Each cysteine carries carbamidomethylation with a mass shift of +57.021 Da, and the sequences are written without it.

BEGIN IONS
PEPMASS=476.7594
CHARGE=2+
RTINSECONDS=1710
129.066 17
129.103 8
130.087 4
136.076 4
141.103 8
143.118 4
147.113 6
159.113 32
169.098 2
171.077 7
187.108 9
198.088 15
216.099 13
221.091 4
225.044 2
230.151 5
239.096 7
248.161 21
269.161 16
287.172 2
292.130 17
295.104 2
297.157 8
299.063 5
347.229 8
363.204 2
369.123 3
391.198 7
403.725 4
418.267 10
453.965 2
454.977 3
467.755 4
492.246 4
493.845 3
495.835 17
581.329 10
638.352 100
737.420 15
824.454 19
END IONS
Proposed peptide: GASVGYAVTK (99%)
Molecular formula: C42H69N11O14
Matched intensity: 80%
From protein: Regulator of chromosome condensation (RCC1, P18754)
Position in protein: 353-362
Organism: Homo sapiens
Order not shown by the fragments: G1-A2
What each peak is: b2 at 129.066 | y1-H2O at 129.103 | y1-NH3 at 130.087 | imm(Y) at 136.076 | y1 at 147.113 | int SV-CO at 159.113 | int SV-H2O at 169.098 | int SV at 187.108 | b3-H2O at 198.088 | b3 at 216.099 | int GY at 221.091 | y2-H2O at 230.151 | y2 at 248.161 | int GYA at 292.130 | b4-H2O at 297.157 | y3 at 347.229 | int VGYA at 391.198 | y8-H2O++ at 403.725 | y4 at 418.267 | p-H2O++ at 467.755 | y5 at 581.329 | y6 at 638.352 | y7 at 737.420 | y8 at 824.454

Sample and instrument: Sample species: Homo sapiens. The method of fragmentation was HCD.